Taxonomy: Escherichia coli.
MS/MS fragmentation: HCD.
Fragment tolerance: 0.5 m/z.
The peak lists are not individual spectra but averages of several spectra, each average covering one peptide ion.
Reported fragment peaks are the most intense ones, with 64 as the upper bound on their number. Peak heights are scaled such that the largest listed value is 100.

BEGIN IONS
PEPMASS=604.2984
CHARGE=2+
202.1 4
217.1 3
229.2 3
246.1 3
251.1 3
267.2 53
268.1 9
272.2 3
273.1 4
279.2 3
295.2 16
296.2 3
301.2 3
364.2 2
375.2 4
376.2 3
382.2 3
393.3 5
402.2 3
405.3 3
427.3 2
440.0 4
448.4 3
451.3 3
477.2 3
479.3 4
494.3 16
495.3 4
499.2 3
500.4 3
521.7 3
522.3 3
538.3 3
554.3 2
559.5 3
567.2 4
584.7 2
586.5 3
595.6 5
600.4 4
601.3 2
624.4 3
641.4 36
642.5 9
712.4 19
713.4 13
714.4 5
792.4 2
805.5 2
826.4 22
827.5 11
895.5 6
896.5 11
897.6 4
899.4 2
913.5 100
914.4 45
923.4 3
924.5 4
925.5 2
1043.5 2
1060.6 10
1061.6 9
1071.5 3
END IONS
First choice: FFSNAFTFAR [99%]
Mods: none
Molecular formula: C59H78N14O14
Calculated mass: 1206.5822 Da
Share of listed intensity explained: 73%
Backbone bonds with an ion: 8 of 9
Species: Escherichia coli
Stretches of unproven order: A9-R10
Peak annotations: 229.2 y2-NH3; 246.1 y2; 267.2 a2; 295.2 b2; 364.2 b3-H2O; 382.2 b3; 393.3 y3; 479.3 b4-NH3; 494.3 y4; 495.3 y4 isotope; 567.2 b5; 624.4 y5-NH3; 641.4 y5; 642.5 y5 isotope; 712.4 y6; 714.4 b6; 826.4 y7; 827.5 y7 isotope; 895.5 y8-H2O; 896.5 y8-NH3; 897.6 y8-NH3 isotope; 913.5 y8; 914.4 y8 isotope; 1060.6 y9